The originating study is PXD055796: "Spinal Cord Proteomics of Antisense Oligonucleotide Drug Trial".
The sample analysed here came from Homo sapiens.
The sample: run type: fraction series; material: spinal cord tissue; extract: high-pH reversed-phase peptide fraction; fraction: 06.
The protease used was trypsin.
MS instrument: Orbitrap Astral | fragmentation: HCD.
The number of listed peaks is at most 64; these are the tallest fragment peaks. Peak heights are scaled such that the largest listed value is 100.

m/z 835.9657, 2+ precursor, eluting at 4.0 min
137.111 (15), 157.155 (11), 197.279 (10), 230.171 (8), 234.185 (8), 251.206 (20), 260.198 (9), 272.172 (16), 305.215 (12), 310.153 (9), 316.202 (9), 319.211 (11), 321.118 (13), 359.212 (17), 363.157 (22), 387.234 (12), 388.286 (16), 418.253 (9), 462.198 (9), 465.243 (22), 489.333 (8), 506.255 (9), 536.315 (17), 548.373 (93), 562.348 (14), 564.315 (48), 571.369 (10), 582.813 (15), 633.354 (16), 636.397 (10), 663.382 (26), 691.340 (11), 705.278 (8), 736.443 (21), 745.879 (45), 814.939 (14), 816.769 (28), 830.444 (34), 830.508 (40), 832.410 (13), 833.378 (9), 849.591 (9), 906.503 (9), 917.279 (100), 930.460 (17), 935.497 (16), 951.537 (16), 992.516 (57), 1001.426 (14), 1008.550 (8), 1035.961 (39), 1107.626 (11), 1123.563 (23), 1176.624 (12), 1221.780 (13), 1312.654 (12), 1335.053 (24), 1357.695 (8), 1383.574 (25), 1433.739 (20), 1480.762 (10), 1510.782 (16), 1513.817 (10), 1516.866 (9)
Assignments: [(548.373, "y2"), (736.443, "y4"), (951.537, "y6"), (1008.550, "y7"), (1107.626, "y8"), (465.243, "b1"), (564.315, "b2"), (663.382, "b3"), (935.497, "b6"), (992.516, "b7"), (1123.563, "b8"), (536.315, "a2"), (305.215, "intact tag")]
Best match: [+304.2071]-C[+57.0215]VVGSQGMPK[+304.2071]
Probability: 99%
Modifications: a TMTpro tag on the N-terminus, carbamidomethylation on C1 and a TMTpro tag on K10; Molecular formula: C59[13C]14H125N15[15N]4O20S2; Cleavages seen: 7 of 9; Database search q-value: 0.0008; Protein: T-complex protein 1 subunit alpha (TCP1, P17987); Location: 218-227; Termini: one end was not made by the enzyme; Order taken from the database: S5-Q6, P9-K10